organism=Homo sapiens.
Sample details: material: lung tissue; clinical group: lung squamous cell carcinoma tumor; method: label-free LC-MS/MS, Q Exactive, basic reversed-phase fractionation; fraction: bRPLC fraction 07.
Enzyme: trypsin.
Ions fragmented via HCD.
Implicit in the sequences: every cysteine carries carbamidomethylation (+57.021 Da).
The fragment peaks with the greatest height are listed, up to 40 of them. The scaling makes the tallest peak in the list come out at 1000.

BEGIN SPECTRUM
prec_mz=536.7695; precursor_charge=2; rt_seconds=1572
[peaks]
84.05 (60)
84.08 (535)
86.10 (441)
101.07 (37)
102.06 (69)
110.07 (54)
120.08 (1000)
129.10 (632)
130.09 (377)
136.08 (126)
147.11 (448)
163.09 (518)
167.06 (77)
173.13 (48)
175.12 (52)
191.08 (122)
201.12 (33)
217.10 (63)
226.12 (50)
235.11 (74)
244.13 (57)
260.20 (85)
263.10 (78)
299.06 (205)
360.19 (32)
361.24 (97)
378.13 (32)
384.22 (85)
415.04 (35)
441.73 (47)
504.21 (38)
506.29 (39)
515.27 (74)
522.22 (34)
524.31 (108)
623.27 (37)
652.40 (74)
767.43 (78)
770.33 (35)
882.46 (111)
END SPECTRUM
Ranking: {"[+43.0058]-FDDKYTLK": 0.99}
Molecular formula: C49H73N11O16; Monoisotopic mass: 1071.5237 Da; Precursor error: +0.7 ppm; Matched intensity: 81%; Cleavages seen: 7 of 7; From protein: Signal peptidase complex subunit 2 (SPCS2, Q15005); Taxon: Homo sapiens; Measured neutral mass: 1071.524 Da; Order not shown by the fragments: none
What each peak is:
| m/z | ion |
|---|---|
| 120.08 | immonium F |
| 129.10 | y1-H2O |
| 84.08 | immonium K-NH3 |
| 163.09 | a1 |
| 147.11 | y1 |
| 86.10 | immonium L/I |
| 130.09 | y1-NH3 |
| 136.08 | immonium Y |
| 191.08 | b1 |
| 882.46 | y7 |
| 524.31 | y4 |
| 361.24 | y3 |
| 260.20 | y2 |
| 384.22 | y6 2+ |
| 767.43 | y6 |
| 652.40 | y5 |
| 244.13 | int. DK |
| 441.73 | y7 2+ |
| 506.29 | y4-H2O |
| 522.22 | int. DDKY |